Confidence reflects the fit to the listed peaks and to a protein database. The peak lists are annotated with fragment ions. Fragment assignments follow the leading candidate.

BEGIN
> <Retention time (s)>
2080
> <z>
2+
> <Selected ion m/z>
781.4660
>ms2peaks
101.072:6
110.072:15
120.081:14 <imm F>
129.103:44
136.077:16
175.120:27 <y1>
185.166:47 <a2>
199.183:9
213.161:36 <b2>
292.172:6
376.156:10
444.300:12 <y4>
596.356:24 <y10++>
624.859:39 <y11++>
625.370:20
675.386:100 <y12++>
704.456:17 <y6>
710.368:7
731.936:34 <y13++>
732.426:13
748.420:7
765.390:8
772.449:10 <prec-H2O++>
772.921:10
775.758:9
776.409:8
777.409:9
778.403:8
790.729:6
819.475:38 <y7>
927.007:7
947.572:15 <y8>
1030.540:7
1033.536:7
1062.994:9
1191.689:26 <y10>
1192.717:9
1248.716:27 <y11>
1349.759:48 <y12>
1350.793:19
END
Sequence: VITGPFKDFIGVIR
Reliability: firm
PTMs: none; Calculated mass: 1560.9028 Da; Bond coverage: 9 of 13

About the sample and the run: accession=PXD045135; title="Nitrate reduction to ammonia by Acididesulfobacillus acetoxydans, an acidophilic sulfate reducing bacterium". Species sampled: Acididesulfobacillus acetoxydans. Proteins were proteolysed with trypsin. MS/MS on Orbitrap Exploris 480, fragmentation by HCD.